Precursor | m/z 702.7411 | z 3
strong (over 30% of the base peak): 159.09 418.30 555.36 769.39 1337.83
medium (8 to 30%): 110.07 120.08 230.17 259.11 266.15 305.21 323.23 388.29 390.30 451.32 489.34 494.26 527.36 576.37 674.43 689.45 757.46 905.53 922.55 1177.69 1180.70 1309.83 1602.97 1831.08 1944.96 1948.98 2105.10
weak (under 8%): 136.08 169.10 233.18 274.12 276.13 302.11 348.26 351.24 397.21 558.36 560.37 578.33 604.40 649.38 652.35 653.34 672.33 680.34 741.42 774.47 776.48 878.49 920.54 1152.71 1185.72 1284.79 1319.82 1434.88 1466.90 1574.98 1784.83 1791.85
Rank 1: [+304.2071]-LASLSEK[+304.2071]PPAIDWA (confidence 0.99)
Chemical formula: C85[13C]14H158N18[15N]4O27 | Calculated monoisotopic mass: 2105.2018 Da | Cleavages seen: 10 of 13 | Neutral mass: 2105.201 Da | Peptide ends: one end was not made by the enzyme | Order taken from the database: P9-A10, I11-D12, W13-A14
Marked peaks:
y2: 276.13
y6: 672.33
y7: 769.39
b1: 418.30
b2: 489.34
b3: 576.37
b4: 689.45
b5: 776.48
b6: 905.53
b7: 1337.83
b8: 1434.88
b10: 1602.97
b12: 1831.08
b3-H2O: 558.36
b7-H2O: 1319.82
b9-H2O++: 757.46
a1: 390.30
a7: 1309.83
a10: 1574.98
PPA internal: 266.15
PAID internal: 397.21
PPAID internal: 494.26
SEK[+304.2071] internal: 649.38
PPAIDW internal: 680.34
imm. W: 159.09
tag ion: 305.21

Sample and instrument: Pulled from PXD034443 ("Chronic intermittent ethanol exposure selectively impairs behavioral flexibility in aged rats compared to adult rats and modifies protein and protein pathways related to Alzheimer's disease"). Organism: Rattus norvegicus. The sample was digested using trypsin. Instrument = Q Exactive HF.